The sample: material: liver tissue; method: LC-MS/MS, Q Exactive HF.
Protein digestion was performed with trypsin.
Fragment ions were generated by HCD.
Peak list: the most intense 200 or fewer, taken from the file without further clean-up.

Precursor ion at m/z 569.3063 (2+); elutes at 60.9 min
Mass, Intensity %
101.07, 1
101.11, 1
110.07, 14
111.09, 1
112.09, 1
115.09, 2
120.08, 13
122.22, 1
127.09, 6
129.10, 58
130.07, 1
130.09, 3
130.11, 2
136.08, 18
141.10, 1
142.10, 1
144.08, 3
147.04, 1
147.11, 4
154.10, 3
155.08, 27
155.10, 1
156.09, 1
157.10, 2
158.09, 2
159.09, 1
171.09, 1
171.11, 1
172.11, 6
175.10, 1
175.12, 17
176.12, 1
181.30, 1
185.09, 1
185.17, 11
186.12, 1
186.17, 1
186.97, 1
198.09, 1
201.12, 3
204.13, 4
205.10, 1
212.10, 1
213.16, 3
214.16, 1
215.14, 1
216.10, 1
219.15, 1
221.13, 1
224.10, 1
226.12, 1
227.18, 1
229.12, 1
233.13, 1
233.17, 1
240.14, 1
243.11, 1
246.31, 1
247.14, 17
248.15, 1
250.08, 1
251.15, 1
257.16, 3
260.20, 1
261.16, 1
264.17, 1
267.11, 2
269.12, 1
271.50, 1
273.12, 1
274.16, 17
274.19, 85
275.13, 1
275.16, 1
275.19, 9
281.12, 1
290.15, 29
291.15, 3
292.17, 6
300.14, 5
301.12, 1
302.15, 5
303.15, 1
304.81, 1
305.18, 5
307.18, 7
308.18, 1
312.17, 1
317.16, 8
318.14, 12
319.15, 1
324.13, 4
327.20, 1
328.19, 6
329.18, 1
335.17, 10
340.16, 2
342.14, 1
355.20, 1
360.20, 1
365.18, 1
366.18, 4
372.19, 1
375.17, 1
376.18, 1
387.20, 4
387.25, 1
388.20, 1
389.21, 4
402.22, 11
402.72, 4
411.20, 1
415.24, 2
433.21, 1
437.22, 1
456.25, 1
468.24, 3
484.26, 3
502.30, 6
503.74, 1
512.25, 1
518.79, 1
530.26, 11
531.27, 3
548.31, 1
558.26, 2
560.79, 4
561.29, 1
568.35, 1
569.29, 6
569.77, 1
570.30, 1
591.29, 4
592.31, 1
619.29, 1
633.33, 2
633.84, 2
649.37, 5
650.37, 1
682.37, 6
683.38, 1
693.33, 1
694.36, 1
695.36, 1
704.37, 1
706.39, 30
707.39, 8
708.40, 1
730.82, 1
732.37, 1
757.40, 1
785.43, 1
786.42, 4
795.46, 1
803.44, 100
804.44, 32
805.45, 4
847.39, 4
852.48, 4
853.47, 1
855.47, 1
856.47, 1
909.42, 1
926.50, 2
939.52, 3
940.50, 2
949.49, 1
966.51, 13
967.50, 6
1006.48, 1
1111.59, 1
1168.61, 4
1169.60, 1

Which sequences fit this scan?
(carb)-KYPGFLDVR - 99%

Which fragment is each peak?
175.12	y1
274.19	y2
389.21	y3
502.30	y4
649.37	y5
706.39	y6
803.44	y7
402.22	y7++
966.51	y8
172.11	b1
335.17	b2
158.09	y1-NH3
257.16	y2-NH3
372.19	y3-NH3
785.43	y7-H2O
786.42	y7-NH3
317.16	b2-H2O
318.14	b2-NH3
619.29	b5-NH3
732.37	b6-NH3
847.39	b7-NH3
307.18	a2
560.79	prec-NH3++
127.09	int. PG-CO
155.08	int. PG
201.12	int. LD-CO
205.10	int. GF
229.12	int. LD
233.17	int. FL-CO
261.16	int. FL
302.15	int. PGF
328.19	int. LDV
376.18	int. FLD
433.21	int. GFLD
530.26	int. PGFLD
101.11	imm(K)
112.09	imm(R-NH3)
120.08	imm(F)
136.08	imm(Y)
156.09	int. PG M+1
176.12	y1 M+1
275.19	y2 M+1
303.15	int. PGF M+1
308.18	a2 M+1
319.15	b2-NH3 M+1
402.72	y7++ M+1
531.27	int. PGFLD M+1
561.29	prec-NH3++ M+1
650.37	y5 M+1
707.39	y6 M+1
708.40	y6 M+2
804.44	y7 M+1
805.45	y7 M+2